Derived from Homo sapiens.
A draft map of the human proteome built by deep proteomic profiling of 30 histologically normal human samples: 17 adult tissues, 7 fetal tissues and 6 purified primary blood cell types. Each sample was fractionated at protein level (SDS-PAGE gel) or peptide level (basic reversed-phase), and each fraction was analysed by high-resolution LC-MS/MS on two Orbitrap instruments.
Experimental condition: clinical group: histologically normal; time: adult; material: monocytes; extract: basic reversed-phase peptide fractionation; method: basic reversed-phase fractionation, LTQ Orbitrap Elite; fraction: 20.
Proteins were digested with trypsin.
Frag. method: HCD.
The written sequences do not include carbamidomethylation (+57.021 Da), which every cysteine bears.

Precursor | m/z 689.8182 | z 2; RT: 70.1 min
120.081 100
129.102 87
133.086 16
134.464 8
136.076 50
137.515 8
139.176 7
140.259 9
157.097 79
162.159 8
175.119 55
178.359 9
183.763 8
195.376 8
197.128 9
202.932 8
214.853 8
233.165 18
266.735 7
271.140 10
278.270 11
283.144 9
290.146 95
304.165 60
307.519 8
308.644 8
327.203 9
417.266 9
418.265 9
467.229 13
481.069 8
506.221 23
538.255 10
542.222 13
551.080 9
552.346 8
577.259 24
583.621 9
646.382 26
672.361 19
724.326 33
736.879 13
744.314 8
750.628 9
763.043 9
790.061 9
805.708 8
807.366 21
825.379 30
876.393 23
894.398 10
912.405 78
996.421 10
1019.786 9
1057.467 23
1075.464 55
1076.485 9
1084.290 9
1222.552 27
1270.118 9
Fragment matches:
- imm. F, 120.081
- a_1, 129.102
- imm. Y, 136.076
- b_1, 157.097
- y_1, 175.119
- y_2, 290.146
- b_2, 304.165
- b_3, 467.229
- y_4, 506.221
- y_5, 577.259
- y_6, 724.326
- y_7-H2O, 807.366
- y_7, 825.379
- y_8-H2O, 894.398
- y_8, 912.405
- y_9-H2O, 1057.467
- y_9, 1075.464
Proposed peptide: [+43.0058]-LFYSTFATDDR, 99%
Mods: carbamylation on the N-terminus | Theoretical neutral mass: 1377.6201 Da | Precursor mass error: +1.3 ppm | Matched intensity: 65% | Protein's organism: Homo sapiens